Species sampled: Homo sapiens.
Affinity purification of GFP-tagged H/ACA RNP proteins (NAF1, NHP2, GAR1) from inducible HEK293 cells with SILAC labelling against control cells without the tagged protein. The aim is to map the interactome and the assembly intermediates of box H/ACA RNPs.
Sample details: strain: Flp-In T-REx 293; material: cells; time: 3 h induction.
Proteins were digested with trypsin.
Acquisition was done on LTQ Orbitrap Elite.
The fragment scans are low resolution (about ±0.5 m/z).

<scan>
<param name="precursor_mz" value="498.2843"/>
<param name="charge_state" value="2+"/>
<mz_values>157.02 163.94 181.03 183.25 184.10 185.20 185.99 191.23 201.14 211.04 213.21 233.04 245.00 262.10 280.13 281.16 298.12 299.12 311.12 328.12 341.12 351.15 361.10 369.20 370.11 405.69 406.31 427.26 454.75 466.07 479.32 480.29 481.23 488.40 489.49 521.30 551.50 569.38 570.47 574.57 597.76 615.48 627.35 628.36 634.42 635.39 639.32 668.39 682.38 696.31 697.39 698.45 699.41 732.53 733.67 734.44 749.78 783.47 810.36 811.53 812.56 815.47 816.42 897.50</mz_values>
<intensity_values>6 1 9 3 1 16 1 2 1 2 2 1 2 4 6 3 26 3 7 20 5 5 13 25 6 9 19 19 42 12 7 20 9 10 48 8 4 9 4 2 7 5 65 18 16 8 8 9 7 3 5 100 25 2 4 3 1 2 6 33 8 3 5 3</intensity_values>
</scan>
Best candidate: SPIAEAVFR(+6) (confidence 0.99)
Error: -0.3 ppm | Share of listed intensity explained: 74% | Backbone bonds with an ion: 7 of 8 | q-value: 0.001 | Organism: Homo sapiens | Order taken from the database: E5-A6
Matched peaks: 181.03 is y1, 328.12 is y2, 427.26 is y3, 627.35 is y5, 698.45 is y6, 811.53 is y7, 406.31 is y7++, 454.75 is y8++, 185.20 is b2, 298.12 is b3, 369.20 is b4, 569.38 is b6, 668.39 is b7, 815.47 is b8, 311.12 is y2-NH3, 280.13 is b3-H2O, 351.15 is b4-H2O, 157.02 is a2, 480.29 is b5-H2O or y4-H2O, 489.49 is prec-H2O++, 370.11 is b4 isotope, 570.47 is b6 isotope, 628.36 is y5 isotope, 699.41 is y6 isotope, 812.56 is y7 isotope